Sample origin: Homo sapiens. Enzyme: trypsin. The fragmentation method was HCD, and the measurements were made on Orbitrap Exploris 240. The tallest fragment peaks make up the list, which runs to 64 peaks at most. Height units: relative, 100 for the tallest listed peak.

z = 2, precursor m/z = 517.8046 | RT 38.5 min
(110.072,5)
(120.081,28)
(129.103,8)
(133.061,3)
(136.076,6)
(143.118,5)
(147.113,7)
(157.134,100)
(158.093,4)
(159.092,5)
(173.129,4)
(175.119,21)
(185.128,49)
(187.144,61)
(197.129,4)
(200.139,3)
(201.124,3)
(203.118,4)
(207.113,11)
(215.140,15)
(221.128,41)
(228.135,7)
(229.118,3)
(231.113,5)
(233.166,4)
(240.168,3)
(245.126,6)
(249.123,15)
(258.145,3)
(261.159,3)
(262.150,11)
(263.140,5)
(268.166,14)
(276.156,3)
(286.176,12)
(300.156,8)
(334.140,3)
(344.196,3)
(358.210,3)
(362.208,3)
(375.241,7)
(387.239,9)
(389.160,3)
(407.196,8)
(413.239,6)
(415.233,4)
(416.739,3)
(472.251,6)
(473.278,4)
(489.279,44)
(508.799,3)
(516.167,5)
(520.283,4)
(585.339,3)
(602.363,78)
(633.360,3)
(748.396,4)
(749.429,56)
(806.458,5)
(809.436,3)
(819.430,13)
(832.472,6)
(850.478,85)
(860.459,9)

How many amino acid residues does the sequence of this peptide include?
9 amino acid residues.

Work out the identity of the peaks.
120.081	imm. F
157.134	a2
158.093	y1-NH3
173.129	int. IS-CO
175.119	y1
185.128	b2
187.144	int. LT-CO
197.129	int. LT-H2O
200.139	int. LN-CO
201.124	int. IS
215.140	int. LT
221.128	int. TF-CO
228.135	int. LN
231.113	int. TF-H2O
233.166	int. FL-CO
245.126	y2-NH3
249.123	int. TF
261.159	int. FL
262.150	y2
268.166	b3-H2O
286.176	b3
344.196	int. LTF-H2O
358.210	y3-NH3
362.208	int. LTF
415.233	b4-H2O
416.739	y7-H2O 2+
472.251	y4-NH3
473.278	y8-H2O 2+
489.279	y4
508.799	parent-H2O 2+
585.339	y5-NH3
602.363	y5
749.429	y6
832.472	y7-H2O
850.478	y7

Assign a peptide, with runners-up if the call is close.
ALTFLNISR [99%]